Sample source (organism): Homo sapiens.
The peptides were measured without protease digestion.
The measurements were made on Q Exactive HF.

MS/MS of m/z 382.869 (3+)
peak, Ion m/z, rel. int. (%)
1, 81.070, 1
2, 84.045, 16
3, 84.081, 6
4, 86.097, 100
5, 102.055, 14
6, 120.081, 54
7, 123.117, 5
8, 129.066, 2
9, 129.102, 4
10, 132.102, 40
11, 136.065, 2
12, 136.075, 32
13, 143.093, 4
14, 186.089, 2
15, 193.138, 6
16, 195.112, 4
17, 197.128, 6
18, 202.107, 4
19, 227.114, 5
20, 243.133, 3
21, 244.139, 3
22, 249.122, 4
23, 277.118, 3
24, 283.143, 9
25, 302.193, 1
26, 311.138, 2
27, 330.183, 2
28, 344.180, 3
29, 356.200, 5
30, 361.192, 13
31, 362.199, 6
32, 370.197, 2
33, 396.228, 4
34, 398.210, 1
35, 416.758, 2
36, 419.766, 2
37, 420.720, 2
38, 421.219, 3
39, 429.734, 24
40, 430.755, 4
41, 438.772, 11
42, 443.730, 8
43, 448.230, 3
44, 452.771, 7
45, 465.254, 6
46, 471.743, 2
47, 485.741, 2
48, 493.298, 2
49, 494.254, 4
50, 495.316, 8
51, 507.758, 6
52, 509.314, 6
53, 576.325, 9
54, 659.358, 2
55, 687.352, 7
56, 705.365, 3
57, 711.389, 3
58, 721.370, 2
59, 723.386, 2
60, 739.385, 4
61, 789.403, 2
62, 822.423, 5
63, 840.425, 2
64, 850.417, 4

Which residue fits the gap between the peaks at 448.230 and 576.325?
gap=128.095; residue=lysine (K); residue mass=128.095

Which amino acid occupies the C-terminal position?
That is leucine or isoleucine (L/I).

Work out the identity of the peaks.
84.045 E-H2O immonium, 84.081 K-NH3 immonium, 86.097 L/I immonium, 102.055 E immonium, 120.081 F immonium, 132.102 y1, 136.075 Y immonium, 227.114 b2-NH3, 243.133 y2-H2O, 244.139 b2, 249.122 internal FE-CO, 277.118 internal FE, 283.143 internal YF-CO, 311.138 internal YF, 361.192 b6-H2O²⁺, 370.197 b6²⁺, 443.730 b7²⁺, 448.230 b4, 576.325 b5, 711.389 a6, 721.370 b6-H2O, 739.385 b6

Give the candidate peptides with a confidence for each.
SRFGKYFEI
Assignment confidence: 0.99